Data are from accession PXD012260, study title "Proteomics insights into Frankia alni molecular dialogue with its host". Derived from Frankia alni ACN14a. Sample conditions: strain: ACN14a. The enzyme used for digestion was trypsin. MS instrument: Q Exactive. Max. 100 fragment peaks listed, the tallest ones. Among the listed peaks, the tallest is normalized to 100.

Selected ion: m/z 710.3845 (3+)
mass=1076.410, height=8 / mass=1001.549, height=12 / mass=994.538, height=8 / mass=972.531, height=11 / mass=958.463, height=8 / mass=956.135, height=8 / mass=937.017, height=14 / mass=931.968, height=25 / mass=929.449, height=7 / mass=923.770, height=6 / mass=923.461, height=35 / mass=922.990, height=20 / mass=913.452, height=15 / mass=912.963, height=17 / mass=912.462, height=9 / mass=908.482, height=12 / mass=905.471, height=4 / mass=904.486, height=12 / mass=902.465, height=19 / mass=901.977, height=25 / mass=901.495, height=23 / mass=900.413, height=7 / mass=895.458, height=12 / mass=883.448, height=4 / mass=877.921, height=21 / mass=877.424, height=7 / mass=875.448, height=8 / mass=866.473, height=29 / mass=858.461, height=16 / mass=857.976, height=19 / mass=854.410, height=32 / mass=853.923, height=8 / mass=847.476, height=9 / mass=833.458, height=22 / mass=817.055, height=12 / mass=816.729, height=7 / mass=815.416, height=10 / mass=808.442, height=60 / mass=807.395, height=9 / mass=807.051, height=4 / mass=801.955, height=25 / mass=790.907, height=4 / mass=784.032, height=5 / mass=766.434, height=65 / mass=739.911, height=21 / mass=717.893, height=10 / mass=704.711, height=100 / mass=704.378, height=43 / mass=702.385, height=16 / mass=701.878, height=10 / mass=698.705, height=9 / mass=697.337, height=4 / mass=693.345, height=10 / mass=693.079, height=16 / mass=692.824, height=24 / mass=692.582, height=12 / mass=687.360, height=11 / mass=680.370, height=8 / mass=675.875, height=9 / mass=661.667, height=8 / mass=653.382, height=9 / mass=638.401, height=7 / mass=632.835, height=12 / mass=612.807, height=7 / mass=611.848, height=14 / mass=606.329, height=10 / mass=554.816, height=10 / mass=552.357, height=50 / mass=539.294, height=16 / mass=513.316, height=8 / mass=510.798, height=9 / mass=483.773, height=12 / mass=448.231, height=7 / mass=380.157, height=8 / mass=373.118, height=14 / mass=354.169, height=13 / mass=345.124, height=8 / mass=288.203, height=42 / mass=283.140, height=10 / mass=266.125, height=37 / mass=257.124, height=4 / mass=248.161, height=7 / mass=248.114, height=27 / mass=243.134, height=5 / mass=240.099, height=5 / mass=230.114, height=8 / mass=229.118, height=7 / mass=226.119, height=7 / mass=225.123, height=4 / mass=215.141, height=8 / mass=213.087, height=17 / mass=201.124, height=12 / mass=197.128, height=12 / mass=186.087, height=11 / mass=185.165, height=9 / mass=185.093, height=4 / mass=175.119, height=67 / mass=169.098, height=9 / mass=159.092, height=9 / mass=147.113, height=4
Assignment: QGAASVHQLEIMPRPPELR 99%
Modified residues: none | Calculated monoisotopic mass: 2128.1211 Da | Precursor error: +4.9 ppm | Share of listed intensity explained: 31% | Backbone bonds with an ion: 10 of 18 | From protein: Glutamate synthase, small subunit, nucleotide-binding, 4Fe-4S protein (gltD, Q0RFY4) | Measured neutral mass: 2128.132 Da | Order not fixed by the main ion series: Q1-G2, L9-E10, I11-E17
Assigned peaks: y(1) 175.119, b(2) 186.087, int. AAS 230.114, b(3)-NH3 240.099, b(3) 257.124, y(2) 288.203, y(9)²⁺ 554.816, y(11)²⁺ 675.875, parent-H2O³⁺ 704.378, parent-NH3³⁺ 704.711, y(12)²⁺ 739.911, y(13)²⁺ 808.442, y(7)-NH3 847.476, y(14)²⁺ 857.976, y(15)²⁺ 901.495, b(17)-H2O²⁺ 912.462, b(17)-NH3²⁺ 912.963, y(16)²⁺ 937.017, y(17)²⁺ 972.531